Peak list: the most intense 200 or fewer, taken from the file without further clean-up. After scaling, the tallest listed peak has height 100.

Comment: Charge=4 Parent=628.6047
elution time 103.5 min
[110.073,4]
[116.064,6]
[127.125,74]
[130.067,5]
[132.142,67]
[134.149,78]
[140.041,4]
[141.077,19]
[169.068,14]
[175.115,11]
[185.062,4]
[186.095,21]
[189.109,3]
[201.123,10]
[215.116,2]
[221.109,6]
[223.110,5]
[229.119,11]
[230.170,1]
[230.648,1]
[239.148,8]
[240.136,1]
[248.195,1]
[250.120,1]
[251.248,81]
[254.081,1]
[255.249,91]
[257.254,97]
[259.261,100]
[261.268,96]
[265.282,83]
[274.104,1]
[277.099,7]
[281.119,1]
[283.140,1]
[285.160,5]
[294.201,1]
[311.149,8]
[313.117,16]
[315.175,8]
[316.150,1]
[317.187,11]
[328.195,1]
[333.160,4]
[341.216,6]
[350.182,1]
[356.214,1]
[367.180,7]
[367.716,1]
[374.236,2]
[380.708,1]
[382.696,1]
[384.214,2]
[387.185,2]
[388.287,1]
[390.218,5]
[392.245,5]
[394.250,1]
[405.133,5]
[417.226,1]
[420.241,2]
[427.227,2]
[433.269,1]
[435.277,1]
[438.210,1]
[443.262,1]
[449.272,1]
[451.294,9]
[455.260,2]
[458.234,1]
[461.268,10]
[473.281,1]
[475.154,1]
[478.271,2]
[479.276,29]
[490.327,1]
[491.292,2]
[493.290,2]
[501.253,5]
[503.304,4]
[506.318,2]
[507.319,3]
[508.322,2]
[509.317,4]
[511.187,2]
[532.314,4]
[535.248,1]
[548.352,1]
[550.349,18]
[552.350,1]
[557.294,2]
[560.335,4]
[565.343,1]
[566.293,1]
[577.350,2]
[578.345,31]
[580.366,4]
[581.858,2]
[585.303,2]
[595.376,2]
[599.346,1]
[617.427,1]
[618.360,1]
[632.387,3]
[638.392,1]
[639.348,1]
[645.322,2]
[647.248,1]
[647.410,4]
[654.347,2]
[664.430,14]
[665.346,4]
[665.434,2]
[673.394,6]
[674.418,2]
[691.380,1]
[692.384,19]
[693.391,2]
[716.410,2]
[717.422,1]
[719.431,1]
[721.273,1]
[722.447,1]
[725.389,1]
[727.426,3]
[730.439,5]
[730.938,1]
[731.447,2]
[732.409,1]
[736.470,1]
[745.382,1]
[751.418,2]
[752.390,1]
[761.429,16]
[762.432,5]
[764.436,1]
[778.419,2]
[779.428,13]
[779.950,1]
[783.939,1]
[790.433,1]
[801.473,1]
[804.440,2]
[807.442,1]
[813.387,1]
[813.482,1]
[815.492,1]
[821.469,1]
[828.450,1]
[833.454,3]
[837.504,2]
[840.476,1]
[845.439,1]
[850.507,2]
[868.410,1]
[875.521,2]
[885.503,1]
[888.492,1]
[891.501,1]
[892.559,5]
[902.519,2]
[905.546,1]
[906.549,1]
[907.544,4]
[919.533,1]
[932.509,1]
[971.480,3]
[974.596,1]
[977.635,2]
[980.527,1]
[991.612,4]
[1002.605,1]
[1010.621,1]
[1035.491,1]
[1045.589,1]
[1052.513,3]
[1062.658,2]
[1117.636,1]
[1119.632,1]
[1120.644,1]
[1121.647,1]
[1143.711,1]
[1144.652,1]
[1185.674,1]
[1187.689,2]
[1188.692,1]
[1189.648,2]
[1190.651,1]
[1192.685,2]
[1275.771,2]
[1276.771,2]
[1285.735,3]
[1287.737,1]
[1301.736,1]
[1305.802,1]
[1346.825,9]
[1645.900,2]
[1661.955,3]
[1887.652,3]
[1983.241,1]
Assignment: [+304.2071]-SSVNSASDLANVAVIDGK[+304.2071]R, very strong, 99%
Modifications: a TMTpro tag on the N-terminus and a TMTpro tag on K18
Elemental formula: C94[13C]14H185N27[15N]4O36
Precursor mass error: -2.1 ppm
Explained intensity: 30%
Bonds covered: 14 of 18
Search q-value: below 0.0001
Taxon: Cricetulus griseus
Observed mass: 2510.390 Da
Order not fixed by the main ion series: S7-D8, N11-V12, I15-D16, G17-K18
Identified fragments: y1 at 175.12, y3 at 664.43, y5 at 892.56, y6 at 991.61, y7 at 1062.66, y9 at 1275.77, y9++ at 638.39, y10 at 1346.83, y11++ at 730.44, y13 at 1661.96, b1 at 392.25, b2 at 479.28, b3 at 578.35, b4 at 692.38, b5 at 779.43, b8 at 1052.51, y3-NH3 at 647.41, y5-NH3 at 875.52, y6-NH3 at 974.60, y8-H2O at 1143.71, b2-H2O at 461.27, b3-H2O at 560.34, b8-NH3 at 1035.49, a3 at 550.35, reporter ion at 127.13, reporter ion at 132.14, reporter ion at 134.15, y3 isotope at 665.43, b4 isotope at 693.39, y11++ isotope at 730.94, y9 isotope at 1276.77

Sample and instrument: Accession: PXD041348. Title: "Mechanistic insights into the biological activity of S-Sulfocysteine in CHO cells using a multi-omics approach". Biological source: Cricetulus griseus. The sample: run type: fraction series; strain: CHO-K1 GS; material: cells; extract: tryptic peptides, high pH reversed-phase fraction; fraction: fraction 3. Digestion was done with trypsin. The mass spectrometer used for acquisition was timsTOF Pro.